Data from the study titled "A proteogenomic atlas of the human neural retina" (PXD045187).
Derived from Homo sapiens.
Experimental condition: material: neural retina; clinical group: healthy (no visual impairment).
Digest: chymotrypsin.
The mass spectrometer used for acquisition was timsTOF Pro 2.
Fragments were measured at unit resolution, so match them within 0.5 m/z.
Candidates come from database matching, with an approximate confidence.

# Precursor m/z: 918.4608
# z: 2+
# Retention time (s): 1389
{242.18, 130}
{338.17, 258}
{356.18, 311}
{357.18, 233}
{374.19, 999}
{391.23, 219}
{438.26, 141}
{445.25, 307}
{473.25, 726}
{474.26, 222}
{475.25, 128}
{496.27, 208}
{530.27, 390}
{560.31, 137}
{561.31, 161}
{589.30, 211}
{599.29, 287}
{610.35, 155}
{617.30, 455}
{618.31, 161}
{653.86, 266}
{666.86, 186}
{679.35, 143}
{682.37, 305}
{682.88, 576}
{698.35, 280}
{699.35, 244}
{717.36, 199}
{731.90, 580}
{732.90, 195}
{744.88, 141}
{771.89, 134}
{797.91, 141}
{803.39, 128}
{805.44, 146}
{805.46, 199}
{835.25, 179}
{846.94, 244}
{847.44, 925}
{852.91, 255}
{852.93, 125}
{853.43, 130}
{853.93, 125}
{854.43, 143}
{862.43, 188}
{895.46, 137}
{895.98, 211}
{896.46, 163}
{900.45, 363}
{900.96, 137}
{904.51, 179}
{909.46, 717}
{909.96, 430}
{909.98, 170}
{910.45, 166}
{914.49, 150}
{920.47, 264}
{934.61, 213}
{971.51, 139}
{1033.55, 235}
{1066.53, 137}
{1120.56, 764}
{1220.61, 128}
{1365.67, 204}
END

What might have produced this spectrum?
- [+42.0106]-TTEVGSVSEVKKDSSQL 99%

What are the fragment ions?
y7: 805.46
y8: 904.51
y9: 1033.55
y10: 1120.56
y11++: 610.35
y12++: 653.86
y13++: 682.37
y14++: 731.90
y16++: 846.94
b3: 374.19
b4: 473.25
b5: 530.27
b6: 617.30
b8: 803.39
b16++: 852.91
y2-H2O: 242.18
b3-H2O: 356.18
b6-H2O: 599.29
b7-H2O: 698.35
b9-H2O: 914.49
a4: 445.25
a6: 589.30
prec-H2O++: 909.46
b4 M+1: 474.26
b6 M+1: 618.31

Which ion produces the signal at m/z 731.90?
The peak at m/z 731.90 is assigned to y14++, which represents the last 14 residues (VGSVSEVKKDSSQL), charge 2+.

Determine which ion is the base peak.
Peak m/z 374.19 -> b3: the first 3 residues (TTE), charge 1+.

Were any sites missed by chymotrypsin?
Zero missed sites.

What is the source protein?
Band 4.1-like protein 2 (EPB41L2, O43491), residues 2 to 18.